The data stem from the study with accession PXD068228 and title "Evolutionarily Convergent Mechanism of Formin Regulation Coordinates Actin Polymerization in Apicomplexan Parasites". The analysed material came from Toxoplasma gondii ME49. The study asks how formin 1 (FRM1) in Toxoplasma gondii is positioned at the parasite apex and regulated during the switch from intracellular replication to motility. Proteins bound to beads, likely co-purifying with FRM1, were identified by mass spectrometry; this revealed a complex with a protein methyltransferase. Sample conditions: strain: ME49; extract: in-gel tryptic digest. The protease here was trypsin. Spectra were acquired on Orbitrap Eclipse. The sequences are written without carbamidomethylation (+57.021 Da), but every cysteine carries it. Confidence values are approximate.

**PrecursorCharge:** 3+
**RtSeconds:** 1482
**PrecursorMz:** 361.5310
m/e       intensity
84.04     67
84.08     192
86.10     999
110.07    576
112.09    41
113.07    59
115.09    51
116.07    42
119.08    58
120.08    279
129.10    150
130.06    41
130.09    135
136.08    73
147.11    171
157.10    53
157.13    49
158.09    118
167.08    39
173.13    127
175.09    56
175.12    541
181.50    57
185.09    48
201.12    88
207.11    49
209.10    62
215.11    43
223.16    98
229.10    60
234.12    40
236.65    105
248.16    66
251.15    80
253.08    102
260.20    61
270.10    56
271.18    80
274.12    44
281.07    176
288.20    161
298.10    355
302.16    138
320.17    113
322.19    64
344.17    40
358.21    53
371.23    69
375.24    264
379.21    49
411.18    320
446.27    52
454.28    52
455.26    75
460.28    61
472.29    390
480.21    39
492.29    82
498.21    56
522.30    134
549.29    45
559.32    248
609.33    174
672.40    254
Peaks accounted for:
| m/z | ion |
|---|---|
| 175.12 | y1 |
| 288.20 | y2 |
| 375.24 | y3 |
| 472.29 | y4 |
| 236.65 | y4++ |
| 559.32 | y5 |
| 672.40 | y6 |
| 274.12 | b2 |
| 411.18 | b3 |
| 158.09 | y1-NH3 |
| 271.18 | y2-NH3 |
| 358.21 | y3-NH3 |
| 454.28 | y4-H2O |
| 455.26 | y4-NH3 |
| 157.10 | int SP-CO |
| 167.08 | int SP-H2O |
| 173.13 | int LS-CO |
| 185.09 | int SP |
| 201.12 | int LS |
| 223.16 | int HL-CO |
| 251.15 | int HL |
| 270.10 | int CH-CO |
| 298.10 | int CH |
| 498.21 | int CHLS |
| 86.10 | Imm-L/I |
| 110.07 | Imm-H |
| 112.09 | Imm-R-NH3 |
Call: LCHLSPSIR 99%
Molecular formula: C46H79N15O13S
Mass error: +0.8 ppm
Matched intensity: 62%
Bond coverage: 7 of 8
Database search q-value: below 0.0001
From protein: GCN1, putative (TGME49_231480, S8GK91)
Taxon: Toxoplasma gondii
Residues whose order the peaks leave open: L1-C2